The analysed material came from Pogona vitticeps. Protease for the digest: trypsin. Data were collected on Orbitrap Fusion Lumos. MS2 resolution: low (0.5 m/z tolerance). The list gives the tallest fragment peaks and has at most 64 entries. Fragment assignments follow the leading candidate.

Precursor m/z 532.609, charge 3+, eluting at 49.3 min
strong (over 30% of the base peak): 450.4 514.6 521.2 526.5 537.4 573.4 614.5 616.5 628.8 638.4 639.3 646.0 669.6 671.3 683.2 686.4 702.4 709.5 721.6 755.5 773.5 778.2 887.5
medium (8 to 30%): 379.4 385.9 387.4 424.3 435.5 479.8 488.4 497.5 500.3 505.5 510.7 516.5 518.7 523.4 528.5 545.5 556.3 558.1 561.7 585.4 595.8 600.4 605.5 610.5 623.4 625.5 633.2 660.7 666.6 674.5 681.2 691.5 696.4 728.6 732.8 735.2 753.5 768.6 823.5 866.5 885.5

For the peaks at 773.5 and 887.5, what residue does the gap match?
Gap 114.0: asparagine (N), residue mass 114.0.

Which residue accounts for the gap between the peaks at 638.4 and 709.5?
It works out to 71.1, which fits alanine (A) (residue mass 71.0).

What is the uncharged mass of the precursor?
Result 1594.805 Da; calc: (m/z − 1.00728) × 3.

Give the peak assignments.
387.4 b7++, 450.4 y4, 479.8 b9++, 537.4 y5, 556.3 b5-NH3, 573.4 b5, 638.4 y6, 639.3 y6 isotope, 683.2 b13++, 686.4 b6, 709.5 y7, 773.5 b7, 823.5 y8, 887.5 b8

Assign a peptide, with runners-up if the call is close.
#1 RTLSDISNATSAFGR, probability 0.99

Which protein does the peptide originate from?
E3 ubiquitin-protein ligase CBL (CBL, A0ABM5EQF1), residues 788 to 802.